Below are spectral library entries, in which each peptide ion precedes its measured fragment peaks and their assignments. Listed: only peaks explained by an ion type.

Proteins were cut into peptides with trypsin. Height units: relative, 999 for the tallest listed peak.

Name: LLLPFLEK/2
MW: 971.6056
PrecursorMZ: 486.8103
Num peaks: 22
102.055 16 Imm-E
120.081 151 Imm-F
129.101 86 y1-18
183.149 31 internal-LP-28
199.180 779 a2
211.144 55 internal-LP
217.133 80 internal-PF-28
227.174 578 b2
233.163 22 internal-FL-28
243.133 23 internal-LE
245.129 208 internal-PF
258.146 61 y2-18
261.162 21 internal-FL
276.156 87 y2
358.213 246 internal-LPF
389.240 200 y3
536.308 130 y4
615.347 29 y5-18
633.360 999 y5
728.436 66 y6-18
746.446 629 y6
859.532 127 y7
Match confidence: 99%